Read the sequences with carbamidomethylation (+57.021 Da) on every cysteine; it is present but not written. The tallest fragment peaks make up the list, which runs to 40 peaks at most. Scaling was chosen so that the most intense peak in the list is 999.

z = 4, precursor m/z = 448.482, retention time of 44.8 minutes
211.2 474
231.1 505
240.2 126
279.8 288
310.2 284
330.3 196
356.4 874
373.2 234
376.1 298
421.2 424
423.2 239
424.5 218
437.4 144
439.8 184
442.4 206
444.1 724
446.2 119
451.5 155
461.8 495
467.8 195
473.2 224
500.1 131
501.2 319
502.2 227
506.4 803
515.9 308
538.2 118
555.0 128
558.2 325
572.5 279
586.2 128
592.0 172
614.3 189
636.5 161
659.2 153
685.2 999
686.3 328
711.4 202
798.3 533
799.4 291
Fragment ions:
421.2	y3 +FVR
211.2	y3^2
558.2	y4 +H
279.8	y4^2
659.2	y5 +T
330.3	y5^2
451.5	y7^2 +EL
515.9	y8^2 +E
572.5	y9^2 +L
636.5	y10^2 +K
467.8	y11^3 +E
373.2	b3-H2O
444.1	prec-H2O^4
Rank 1: QFDEKLEELTHFVR
Estimated confidence: 99%
Modifications: none | Bond coverage: 8 of 13 | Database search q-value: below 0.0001 | Species: Bacillus subtilis | Order not fixed by the main ion series: Q1-D3, E8-L9, F12-R14

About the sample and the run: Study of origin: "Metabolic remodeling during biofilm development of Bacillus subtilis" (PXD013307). The analysed material came from Bacillus subtilis subsp. subtilis NCIB 3610 = ATCC 6051 = DSM 10. The peptides result from digestion with trypsin. Tandem mass spectra were obtained by HCD. The fragment scans are low resolution (about ±0.5 m/z).